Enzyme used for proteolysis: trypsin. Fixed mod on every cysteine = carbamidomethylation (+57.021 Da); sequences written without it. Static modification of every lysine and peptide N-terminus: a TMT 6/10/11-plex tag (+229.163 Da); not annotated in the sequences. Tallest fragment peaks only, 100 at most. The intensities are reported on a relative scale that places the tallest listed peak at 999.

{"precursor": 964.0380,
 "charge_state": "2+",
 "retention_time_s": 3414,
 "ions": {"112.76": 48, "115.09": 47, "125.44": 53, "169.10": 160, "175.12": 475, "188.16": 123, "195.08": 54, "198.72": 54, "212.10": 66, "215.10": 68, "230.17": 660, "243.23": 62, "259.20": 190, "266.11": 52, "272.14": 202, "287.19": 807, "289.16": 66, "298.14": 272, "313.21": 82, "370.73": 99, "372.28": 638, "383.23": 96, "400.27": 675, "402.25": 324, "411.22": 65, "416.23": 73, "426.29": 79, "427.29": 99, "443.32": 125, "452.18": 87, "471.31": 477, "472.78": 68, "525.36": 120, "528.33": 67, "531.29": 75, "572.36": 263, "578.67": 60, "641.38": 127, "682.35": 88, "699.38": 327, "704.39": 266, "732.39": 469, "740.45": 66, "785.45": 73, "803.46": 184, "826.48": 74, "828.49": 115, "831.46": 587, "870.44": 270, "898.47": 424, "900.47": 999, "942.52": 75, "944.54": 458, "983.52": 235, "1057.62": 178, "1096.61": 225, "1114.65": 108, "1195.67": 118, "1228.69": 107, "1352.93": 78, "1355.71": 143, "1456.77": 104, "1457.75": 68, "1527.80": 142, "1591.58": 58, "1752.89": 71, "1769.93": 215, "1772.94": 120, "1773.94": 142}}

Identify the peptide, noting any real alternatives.
GIATCVLLGNPAEINR
Probability: 99%

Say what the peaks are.
y1 175.12
y2 289.16
y3 402.25
y4 531.29
y6 699.38
y8 870.44
y9 983.52
y10 1096.61
y11 1195.67
y12 1355.71
y13 1456.77
y14 1527.80
b1 287.19
b2 400.27
b3 471.31
b4 572.36
b5 732.39
b6 831.46
b7 944.54
b8 1057.62
b9 1114.65
b10 1228.69
y2-NH3 272.14
y6-NH3 682.35
a1 259.20
a2 372.28
a3 443.32
a5 704.39
a6 803.46
internal PA 169.10
internal NP 212.10
internal PAE 298.14
internal PAEI 411.22
intact tag 230.17

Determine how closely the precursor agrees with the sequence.
The expected m/z is 964.0353, making the error +2.8 ppm.